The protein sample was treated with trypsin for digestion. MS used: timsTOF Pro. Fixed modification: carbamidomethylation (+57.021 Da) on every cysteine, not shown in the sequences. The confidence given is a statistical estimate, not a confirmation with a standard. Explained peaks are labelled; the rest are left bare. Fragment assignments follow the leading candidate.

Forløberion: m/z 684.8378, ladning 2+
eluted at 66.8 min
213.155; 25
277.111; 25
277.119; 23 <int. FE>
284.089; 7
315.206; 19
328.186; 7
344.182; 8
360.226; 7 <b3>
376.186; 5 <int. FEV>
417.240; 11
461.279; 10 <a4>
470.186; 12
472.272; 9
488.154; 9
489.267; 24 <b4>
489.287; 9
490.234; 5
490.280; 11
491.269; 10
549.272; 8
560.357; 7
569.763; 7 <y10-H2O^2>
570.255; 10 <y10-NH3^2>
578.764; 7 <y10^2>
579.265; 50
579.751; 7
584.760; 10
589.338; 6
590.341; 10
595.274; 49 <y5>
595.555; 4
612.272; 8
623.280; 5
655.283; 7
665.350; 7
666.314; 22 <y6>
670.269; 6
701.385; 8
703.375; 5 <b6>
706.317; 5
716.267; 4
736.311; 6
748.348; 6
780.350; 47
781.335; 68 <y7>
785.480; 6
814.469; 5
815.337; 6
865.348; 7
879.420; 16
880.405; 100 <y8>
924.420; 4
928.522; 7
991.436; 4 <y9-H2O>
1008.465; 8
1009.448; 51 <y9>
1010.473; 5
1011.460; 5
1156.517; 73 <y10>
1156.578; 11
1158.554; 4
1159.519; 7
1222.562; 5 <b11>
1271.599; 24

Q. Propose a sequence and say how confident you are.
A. VLFEVDAN[+0.9840]GEFK
Confidence: 90%

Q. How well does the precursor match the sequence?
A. +0.1 ppm, based on a calculated m/z of 684.8377.

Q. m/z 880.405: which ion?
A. Ion y8 is the peak at m/z 880.405: the last 8 residues (VDANGEFK), charge 1+.

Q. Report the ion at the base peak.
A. m/z 880.405 corresponds to y8, i.e. the last 8 residues (VDANGEFK), charge 1+.

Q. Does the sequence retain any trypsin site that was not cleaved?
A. Missed sites: 0.